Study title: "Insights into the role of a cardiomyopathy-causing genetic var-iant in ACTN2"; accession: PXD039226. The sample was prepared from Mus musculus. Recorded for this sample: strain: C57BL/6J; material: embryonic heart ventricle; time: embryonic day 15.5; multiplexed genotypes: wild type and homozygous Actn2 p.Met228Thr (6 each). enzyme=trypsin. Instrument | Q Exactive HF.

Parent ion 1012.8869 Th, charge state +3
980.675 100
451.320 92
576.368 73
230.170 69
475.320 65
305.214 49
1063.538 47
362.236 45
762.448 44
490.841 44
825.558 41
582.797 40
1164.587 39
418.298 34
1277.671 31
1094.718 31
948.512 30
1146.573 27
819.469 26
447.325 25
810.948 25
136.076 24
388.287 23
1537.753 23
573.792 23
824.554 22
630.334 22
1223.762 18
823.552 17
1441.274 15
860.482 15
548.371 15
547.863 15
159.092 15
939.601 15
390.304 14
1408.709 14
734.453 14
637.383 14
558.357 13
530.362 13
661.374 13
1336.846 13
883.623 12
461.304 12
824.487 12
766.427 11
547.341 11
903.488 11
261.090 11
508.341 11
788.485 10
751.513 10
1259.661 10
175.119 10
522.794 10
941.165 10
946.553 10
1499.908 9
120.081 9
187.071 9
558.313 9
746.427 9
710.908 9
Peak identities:
m/z 451.320: y1 +K(+304.21)
m/z 883.623: y2 +K(+304.21)
m/z 980.675: y3 +P
m/z 490.841: y3²⁺
m/z 1094.718: y4 +N
m/z 547.863: y4²⁺
m/z 1223.762: y5 +E
m/z 1336.846: y6 +L
m/z 1499.908: y7 +Y
m/z 362.236: b1 +(+304.21)-G
m/z 475.320: b2 +I
m/z 576.368: b3 +T
m/z 762.448: b4 +W
m/z 819.469: b5 +G
m/z 948.512: b6 +E
m/z 1063.538: b7 +D
m/z 1164.587: b8 +T
m/z 1277.671: b9 +L
m/z 1408.709: b10 +M
m/z 1537.753: b11 +E
m/z 558.357: b3-H2O
m/z 1146.573: b8-H2O
m/z 1259.661: b9-H2O
m/z 447.325: a2
m/z 548.371: a3
m/z 734.453: a4
m/z 187.071: int GE
m/z 261.090: int ME
m/z 530.362: int PK(+304.21)
m/z 136.076: imm Y
m/z 159.092: imm W
m/z 305.214: tag ion
Top candidate: (+304.21)-GITWGEDTLMEYLENPK(+304.21)K(+304.21)
Estimated confidence: very high
Matched intensity: 64%; Cleavages seen: 17 of 17; From protein: Cytochrome c, somatic (Cycs, P62897); Location: 57-74; Organism: Mus musculus